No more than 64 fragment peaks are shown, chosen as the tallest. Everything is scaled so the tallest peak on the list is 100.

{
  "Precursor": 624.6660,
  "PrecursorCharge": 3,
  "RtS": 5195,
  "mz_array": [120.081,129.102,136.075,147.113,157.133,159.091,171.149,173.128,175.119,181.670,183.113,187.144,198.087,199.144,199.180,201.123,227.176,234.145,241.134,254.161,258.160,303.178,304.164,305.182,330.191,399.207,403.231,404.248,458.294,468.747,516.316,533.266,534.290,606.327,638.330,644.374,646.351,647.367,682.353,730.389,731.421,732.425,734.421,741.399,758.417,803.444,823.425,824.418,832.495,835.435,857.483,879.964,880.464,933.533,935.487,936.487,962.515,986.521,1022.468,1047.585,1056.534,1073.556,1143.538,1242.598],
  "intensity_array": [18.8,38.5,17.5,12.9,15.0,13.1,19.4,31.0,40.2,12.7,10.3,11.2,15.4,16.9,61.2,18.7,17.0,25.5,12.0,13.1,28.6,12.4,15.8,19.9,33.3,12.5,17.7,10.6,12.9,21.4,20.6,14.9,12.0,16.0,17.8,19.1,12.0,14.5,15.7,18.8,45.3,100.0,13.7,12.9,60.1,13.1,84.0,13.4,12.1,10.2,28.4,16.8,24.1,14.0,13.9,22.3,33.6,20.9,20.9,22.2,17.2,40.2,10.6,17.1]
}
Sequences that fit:
  IANGSGVTVSEVNQLVER (prob. 0.99)
Elemental formula: C78H134N24O29; Mass error: +0.7 ppm; Matched intensity: 26%; Bonds covered: 10 of 17; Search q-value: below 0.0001; Protein: Signal recognition particle protein (ffh, P9WGD7); Protein's organism: Mycobacterium tuberculosis; Observed mass: 1870.976 Da; Residues the ladder does not order: A2-V9
Ion assignments:
157.133  a2
175.119  y1
304.164  y2
403.231  y3
516.316  y4
644.374  y5
682.353  b8-H2O
741.399  y6-NH3
758.417  y6
835.435  y16-H2O++
857.483  y7
879.964  y17++
880.464  y17++ isotope
986.521  y8
1056.534  y9-NH3
1073.556  y9

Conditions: Taxonomy: Mycobacterium tuberculosis H37Rv. Cleavage enzyme: trypsin. The mass spectrometer used for acquisition was Orbitrap Eclipse.